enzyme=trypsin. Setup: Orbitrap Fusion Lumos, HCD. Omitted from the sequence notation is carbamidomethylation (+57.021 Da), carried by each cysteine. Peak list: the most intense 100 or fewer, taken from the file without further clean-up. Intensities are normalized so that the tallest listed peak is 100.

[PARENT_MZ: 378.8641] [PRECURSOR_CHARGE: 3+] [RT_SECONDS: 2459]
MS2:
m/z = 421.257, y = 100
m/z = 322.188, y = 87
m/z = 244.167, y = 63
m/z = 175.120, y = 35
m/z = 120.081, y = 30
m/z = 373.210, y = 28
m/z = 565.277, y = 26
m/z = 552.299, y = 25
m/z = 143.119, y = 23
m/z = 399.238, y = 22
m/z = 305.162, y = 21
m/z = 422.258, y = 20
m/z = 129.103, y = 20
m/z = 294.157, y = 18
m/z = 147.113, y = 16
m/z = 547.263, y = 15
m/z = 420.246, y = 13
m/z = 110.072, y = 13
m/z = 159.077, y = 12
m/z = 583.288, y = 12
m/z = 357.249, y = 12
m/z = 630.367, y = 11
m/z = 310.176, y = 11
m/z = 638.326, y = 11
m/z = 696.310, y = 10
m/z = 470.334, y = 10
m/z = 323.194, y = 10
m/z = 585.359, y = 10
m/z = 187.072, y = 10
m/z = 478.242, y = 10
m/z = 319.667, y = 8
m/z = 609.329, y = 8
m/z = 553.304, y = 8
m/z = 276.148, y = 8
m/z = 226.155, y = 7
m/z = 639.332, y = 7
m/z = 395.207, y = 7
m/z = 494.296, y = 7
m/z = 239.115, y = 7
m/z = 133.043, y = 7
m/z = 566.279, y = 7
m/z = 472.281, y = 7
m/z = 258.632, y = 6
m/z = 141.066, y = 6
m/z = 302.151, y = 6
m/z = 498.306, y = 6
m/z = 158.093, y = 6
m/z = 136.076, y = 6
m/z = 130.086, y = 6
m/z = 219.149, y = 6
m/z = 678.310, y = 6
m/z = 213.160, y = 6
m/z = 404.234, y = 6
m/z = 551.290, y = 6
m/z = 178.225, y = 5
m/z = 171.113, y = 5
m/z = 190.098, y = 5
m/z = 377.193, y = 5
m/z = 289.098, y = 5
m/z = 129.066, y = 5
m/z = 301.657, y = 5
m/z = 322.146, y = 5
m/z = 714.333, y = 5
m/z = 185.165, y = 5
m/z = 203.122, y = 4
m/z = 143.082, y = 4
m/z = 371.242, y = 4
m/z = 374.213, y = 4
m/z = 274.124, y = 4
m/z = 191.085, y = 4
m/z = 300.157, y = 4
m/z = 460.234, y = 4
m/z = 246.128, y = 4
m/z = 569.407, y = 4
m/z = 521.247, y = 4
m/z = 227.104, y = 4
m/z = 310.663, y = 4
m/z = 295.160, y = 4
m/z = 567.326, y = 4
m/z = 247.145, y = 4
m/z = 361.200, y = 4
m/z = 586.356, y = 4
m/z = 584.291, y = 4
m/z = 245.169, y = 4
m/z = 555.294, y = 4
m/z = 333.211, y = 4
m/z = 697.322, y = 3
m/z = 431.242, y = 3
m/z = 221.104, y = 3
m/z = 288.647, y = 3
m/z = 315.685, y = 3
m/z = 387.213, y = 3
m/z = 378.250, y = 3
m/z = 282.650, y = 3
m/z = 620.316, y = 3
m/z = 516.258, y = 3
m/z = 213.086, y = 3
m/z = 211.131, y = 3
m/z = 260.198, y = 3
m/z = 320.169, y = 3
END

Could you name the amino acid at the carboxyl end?
R, that is, arginine.

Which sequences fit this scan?
  GVHTTSMVFR | 99%

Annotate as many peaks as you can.
421.257: y3, 322.188: y2, 175.120: y1, 120.081: immonium F, 565.277: b6-H2O, 552.299: y4, 305.162: y2-NH3, 422.258: y3 13C, 129.103: a2, 294.157: b3, 110.072: immonium H, 583.288: b6, 696.310: b7-H2O, 323.194: y2 13C, 478.242: b5-H2O, 553.304: y4 13C, 276.148: b3-H2O, 395.207: b4, 239.115: internal HT, 566.279: b6-H2O 13C, 158.093: y1-NH3, 219.149: internal VF-CO, 404.234: y3-NH3, 377.193: b4-H2O, 714.333: b7, 295.160: b3 13C, 247.145: internal VF, 584.291: b6 13C, 555.294: a6, 221.104: internal HT-H2O, 211.131: y3++
Further peaks fit a co-eluting peptide: GACLLPK, charge 2, m/z 379.72; its peaks: 129.066: b2, 147.113: y1, 244.167: y2, 289.098: b3, 357.249: y3, 470.334: y4, 630.367: y5